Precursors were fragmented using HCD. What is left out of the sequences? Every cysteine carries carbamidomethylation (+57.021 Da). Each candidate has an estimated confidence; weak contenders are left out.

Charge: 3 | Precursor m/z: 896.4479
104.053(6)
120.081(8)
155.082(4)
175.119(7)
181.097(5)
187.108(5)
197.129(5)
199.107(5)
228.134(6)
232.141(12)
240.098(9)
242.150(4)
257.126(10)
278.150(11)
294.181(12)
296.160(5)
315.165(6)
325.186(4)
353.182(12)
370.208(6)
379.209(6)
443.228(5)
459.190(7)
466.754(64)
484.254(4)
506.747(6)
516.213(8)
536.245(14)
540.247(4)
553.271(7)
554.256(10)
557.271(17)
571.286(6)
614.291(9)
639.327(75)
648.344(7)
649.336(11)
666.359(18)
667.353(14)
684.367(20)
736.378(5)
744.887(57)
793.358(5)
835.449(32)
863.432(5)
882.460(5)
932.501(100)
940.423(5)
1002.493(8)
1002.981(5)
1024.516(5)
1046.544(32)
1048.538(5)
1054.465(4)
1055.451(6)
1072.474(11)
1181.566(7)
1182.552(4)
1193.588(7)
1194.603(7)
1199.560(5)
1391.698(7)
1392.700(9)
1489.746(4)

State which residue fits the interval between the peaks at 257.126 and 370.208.
The distance between the peaks is 113.082, which fits the residue mass of leucine or isoleucine (L/I), 113.084.

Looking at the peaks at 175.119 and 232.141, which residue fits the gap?
Delta = 57.022; match: glycine (G) (residue mass 57.021).

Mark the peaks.
imm(M) = 104.053, imm(F) = 120.081, internal GP = 155.082, y1 = 175.119, internal PT-18 = 181.097, internal PV = 197.129, internal PT = 199.107, internal LN = 228.134, y2 = 232.141, b2-17 = 240.098, internal QL = 242.150, b2 = 257.126, internal PPT-18 = 278.150, internal PPV = 294.181, internal PPT = 296.160, internal LNS = 315.165, b3-17 = 353.182, b3 = 370.208, y3 = 379.209, internal QLNS = 443.228, internal PTME = 459.190, y8^2 = 466.754, b4 = 484.254, internal PTMEG = 516.213, b5-18 = 553.271, b5-17 = 554.256, internal PPTFN = 557.271, b5 = 571.286, y5 = 639.327, b6-18 = 666.359, b6-17 = 667.353, b6 = 684.367, y13-17^2 = 736.378, y13^2 = 744.887, y7 = 835.449, b8 = 882.460, y8 = 932.501, y18^2 = 1002.493, y9 = 1046.544, b11-18 = 1181.566, b11-17 = 1182.552, b11 = 1199.560, y12 = 1391.698, y12 isotope = 1392.700

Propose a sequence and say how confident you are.
QQLNSLPTMEGPPTFNPPVPYFGR
Probability: 99%
Not ruled out: n/a

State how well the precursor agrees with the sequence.
Error +0.2 ppm vs. calculated m/z 896.4477.

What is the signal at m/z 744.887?
It is y13^2 at m/z 744.887: the last 13 residues (PPTFNPPVPYFGR), charge 2+.